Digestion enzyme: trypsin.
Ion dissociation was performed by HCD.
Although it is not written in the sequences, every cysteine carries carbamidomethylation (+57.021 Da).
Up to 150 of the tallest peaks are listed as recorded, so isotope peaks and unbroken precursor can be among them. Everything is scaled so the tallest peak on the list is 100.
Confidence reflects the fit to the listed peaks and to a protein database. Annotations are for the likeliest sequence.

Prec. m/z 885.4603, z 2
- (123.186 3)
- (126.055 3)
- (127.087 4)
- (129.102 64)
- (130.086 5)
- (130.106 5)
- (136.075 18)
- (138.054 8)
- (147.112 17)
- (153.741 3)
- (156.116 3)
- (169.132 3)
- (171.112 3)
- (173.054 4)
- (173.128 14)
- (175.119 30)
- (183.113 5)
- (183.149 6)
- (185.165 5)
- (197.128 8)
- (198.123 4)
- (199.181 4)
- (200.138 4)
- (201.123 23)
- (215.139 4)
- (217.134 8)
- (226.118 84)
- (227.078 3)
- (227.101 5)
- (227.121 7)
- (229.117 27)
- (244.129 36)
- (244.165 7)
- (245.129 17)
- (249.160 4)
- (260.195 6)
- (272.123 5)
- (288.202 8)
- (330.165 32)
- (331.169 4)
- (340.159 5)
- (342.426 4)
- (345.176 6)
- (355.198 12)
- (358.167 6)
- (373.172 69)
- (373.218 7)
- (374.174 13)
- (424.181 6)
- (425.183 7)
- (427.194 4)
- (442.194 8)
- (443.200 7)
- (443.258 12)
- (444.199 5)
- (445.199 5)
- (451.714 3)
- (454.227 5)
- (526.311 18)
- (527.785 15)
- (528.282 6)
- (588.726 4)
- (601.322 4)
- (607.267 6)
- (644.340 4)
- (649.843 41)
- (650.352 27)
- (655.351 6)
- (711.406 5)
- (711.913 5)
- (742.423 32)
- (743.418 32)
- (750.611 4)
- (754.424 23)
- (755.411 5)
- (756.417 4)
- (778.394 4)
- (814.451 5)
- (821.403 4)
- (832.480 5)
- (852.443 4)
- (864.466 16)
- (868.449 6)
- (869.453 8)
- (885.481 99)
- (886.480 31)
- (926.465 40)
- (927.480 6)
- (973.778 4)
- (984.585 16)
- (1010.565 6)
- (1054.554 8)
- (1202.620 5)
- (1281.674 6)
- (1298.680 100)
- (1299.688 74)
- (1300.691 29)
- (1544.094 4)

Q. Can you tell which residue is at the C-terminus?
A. R, that is, arginine.

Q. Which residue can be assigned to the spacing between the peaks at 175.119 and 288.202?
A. Here the gap is 113.083, a match for leucine or isoleucine (L/I) with its residue mass of 113.084.

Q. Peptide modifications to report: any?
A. Yes. Modification list: carbamylation on the N-terminus.

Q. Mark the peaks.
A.
y1	175.119
y2	288.202
y4	526.311
y5	655.351
y6	754.424
y7	869.453
y8	926.465
y9	1054.554
y9(2+)	527.785
y10(2+)	601.322
y11	1298.680
y11(2+)	649.843
b2	244.129
b3	373.172
b2-H2O	226.118
b4-H2O	454.227
a3	345.176
internal VP-CO	169.132
internal GD	173.054
internal VP	197.128
internal VE-CO	201.123
internal TI	215.139
internal PF-CO	217.134
internal VE	229.117
internal PF	245.129
internal GDV	272.123
internal PFKGDV	644.340
b2-H2O+i	227.121
b3+i	374.174
y9(2+)+i	528.282
y11+i	1299.688
y11+2i	1300.691

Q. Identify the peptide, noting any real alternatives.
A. [Carbamyl]-TVEVPFKGDVEHTIR
Confidence: 99%
Not ruled out: -

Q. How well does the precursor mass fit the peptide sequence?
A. Against the calculated m/z of 885.4627, the error is -2.7 ppm.